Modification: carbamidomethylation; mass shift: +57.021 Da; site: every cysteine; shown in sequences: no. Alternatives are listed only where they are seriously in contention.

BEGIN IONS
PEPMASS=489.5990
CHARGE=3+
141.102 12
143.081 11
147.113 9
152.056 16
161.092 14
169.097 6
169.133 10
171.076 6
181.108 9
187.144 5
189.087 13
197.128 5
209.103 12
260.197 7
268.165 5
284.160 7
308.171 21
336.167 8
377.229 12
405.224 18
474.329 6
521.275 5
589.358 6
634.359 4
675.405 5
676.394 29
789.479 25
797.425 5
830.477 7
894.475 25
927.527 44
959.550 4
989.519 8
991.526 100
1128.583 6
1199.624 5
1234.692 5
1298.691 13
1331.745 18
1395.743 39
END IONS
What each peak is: 147.113 y1; 260.197 y2; 521.275 y4; 634.359 y5; 797.425 y6; 894.475 y7; 991.526 y8; 1128.583 y9; 1199.624 y10; 1298.691 y11; 1395.743 y12; 169.097 b2; 268.165 b3; 830.477 y7-CH4SO; 927.527 y8-CH4SO; 1234.692 y11-CH4SO; 1331.745 y12-CH4SO; 141.102 a2; 169.133 int PV-CO; 181.108 int AH-CO; 197.128 int PV; 209.103 int AH; 308.171 int VAH; 405.224 int PVAH
Interpretation: APVAHPPYINM(+15.99)IK
Confidence: 99%
PTMs: oxidation on M11
Elemental formula: C68H107N17O17S
Error: +0.0 ppm
Bonds covered: 11 of 12
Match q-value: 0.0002
Taxon: Caenorhabditis elegans
Measured neutral mass: 1465.775 Da
Order taken from the database: N10-M11

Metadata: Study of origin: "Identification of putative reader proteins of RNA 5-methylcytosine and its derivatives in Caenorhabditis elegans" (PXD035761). The sample material stems from Caenorhabditis elegans. Sample conditions: material: whole worm lysate, RNA bait pulldown; time: gravid adult; medium: NGM plates with E. coli HB101. The proteins underwent trypsin digestion. Acquisition was done on Q Exactive. The peak lists were processed by MaxQuant, which moves fragments of known charge to their 1+ m/z.